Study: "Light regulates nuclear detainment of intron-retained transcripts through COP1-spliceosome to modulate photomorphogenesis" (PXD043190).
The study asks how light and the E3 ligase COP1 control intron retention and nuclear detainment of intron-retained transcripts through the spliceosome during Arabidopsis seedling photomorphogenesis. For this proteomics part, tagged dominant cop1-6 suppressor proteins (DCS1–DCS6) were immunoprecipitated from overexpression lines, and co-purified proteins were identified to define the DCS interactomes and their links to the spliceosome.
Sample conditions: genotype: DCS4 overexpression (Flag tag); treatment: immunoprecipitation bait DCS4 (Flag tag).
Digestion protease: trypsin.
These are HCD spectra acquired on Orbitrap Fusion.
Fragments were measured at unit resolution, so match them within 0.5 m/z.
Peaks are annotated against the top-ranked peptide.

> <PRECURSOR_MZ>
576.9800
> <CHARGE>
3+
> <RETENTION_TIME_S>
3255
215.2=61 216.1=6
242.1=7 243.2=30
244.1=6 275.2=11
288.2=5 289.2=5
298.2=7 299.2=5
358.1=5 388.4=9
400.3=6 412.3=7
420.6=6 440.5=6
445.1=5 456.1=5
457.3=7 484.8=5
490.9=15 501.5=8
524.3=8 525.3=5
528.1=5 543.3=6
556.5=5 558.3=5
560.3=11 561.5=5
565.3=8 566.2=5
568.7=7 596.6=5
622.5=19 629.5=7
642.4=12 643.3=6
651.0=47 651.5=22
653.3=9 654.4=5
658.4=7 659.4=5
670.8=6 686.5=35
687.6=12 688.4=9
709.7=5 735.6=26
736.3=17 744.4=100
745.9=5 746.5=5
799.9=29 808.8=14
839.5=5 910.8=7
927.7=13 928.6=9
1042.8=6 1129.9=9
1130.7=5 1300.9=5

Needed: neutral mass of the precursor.
Applying (m/z − 1.00728) × 3 yields 1727.918 Da.

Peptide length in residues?
It contains 15 residues.

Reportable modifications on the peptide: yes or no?
None.

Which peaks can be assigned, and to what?
275.2 [y2], 388.4 [y3], 501.5 [y4], 629.5 [y5], 686.5 [y6], 927.7 [y8], 1042.8 [y9], 1129.9 [y10], 565.3 [y10++], 622.5 [y11++], 1300.9 [y12], 651.0 [y12++], 808.8 [y14++], 243.2 [b2], 215.2 [a2], 799.9 [y7 or y14-H2O++], 928.6 [y8 13C], 1130.7 [y10 13C]

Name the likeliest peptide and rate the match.
LEWGNSDQLGQILKK
Conf.: 0.99